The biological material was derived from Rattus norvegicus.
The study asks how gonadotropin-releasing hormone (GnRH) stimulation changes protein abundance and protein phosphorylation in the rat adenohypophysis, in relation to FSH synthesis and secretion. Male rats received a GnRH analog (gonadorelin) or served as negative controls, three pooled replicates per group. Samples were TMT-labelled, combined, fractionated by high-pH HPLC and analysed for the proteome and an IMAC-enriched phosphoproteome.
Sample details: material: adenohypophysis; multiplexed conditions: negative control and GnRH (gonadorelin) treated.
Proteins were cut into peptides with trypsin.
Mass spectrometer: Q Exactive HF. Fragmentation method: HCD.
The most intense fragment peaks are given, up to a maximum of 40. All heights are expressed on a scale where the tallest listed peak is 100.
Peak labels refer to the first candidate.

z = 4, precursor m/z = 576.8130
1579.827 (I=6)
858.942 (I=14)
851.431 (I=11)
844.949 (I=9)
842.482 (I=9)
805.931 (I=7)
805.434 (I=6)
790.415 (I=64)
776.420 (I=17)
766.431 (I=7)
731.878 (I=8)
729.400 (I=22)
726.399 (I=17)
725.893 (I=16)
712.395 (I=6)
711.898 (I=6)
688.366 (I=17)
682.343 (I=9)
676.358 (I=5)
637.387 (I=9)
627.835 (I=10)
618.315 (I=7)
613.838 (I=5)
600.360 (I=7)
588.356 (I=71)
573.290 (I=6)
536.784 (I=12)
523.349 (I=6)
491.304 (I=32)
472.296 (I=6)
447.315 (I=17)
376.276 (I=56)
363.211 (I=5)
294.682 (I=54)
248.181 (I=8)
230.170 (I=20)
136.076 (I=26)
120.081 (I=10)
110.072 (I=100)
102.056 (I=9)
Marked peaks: 102.056 (immonium E), 110.072 (immonium H), 136.076 (immonium Y), 230.170 (cleaved tag), 294.682 (y3 2+), 363.211 (y4 2+), 376.276 (y1), 472.296 (b2), 491.304 (y2), 536.784 (y7 2+), 588.356 (y3), 600.360 (b3), 618.315 (y8 2+), 682.343 (y9 2+), 729.400 (b4), 731.878 (y10 2+), 842.482 (b5), 858.942 (b12 2+), 1579.827 (b11)
Interpretation: (+229.16)-ELQELVQYPVEHPDK(+229.16) plus a sodium ion in place of a proton (+21.982 Da), site not determined
Posterior probability: 90%
Species: Rattus norvegicus; Precursor neutral mass: 2303.223 Da